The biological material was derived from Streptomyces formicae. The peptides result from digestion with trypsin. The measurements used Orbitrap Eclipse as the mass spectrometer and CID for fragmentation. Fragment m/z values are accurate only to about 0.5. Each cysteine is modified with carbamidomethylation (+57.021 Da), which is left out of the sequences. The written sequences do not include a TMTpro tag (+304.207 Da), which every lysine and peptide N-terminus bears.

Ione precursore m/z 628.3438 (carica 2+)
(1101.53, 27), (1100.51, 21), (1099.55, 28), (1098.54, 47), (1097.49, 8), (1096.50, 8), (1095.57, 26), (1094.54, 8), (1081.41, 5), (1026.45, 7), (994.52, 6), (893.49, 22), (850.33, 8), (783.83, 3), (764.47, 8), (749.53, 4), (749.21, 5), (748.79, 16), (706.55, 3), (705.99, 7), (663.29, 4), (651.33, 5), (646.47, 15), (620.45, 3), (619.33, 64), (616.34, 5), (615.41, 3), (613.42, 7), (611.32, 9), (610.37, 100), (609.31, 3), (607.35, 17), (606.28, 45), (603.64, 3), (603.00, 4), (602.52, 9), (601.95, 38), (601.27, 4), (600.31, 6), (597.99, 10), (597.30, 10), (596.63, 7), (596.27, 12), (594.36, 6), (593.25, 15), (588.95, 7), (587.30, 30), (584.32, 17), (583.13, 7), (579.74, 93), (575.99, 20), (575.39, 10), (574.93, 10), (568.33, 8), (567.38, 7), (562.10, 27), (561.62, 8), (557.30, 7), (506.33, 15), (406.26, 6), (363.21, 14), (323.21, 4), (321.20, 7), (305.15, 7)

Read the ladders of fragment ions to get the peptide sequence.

The precursor sits at m/z 628.3438 with charge 2+, so the neutral mass is 1254.673 Da.

Starting from water plus a proton (19.018), the y series reads from the C-terminus:
y(n) 363.21: +344.19 = a gap, not read here
y(n) 749.53: +386.32 = a gap, not read here
y(n) 850.33: +100.80 = T
Difference between MH+ and the last y ion: 405.35 = T with the terminal +304.21

The b ions, taken from the N-terminus, build up from a proton (1.007):
b1 406.26: +405.25 = T with the terminal +304.21
b(n) 651.33: +245.07 = a gap (could be M + N, in either order)
b(n) 764.47: +113.14 = L/I
b(n) 893.49: +129.02 = E
b(n) 994.52: +101.03 = T
b(n) 1081.41: +86.89 = S
How far from the last b ion to MH+ minus water? 156.26 = R

Across the two ladders, b 651.33 to the complement of y 749.53: 144.17 = a gap (could be G + S, in either order)

These singly charged ions give only part of the sequence: TT[gap 144.17]LETSR. L = Leu or Ile.

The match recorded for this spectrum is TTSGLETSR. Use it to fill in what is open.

SG accounts for the 144.17 gap (calc. 144.053).
Peptide mass: 1254.674 Da (calculated).

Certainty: 99%
Assigned peaks: y3 at 363.21 | b1 at 406.26 | precursor-H2O++ at 619.33 | b4 at 651.33 | y7 at 749.53 | b5 at 764.47 | y8 at 850.33 | b6 at 893.49 | b7 at 994.52 | b8 at 1081.41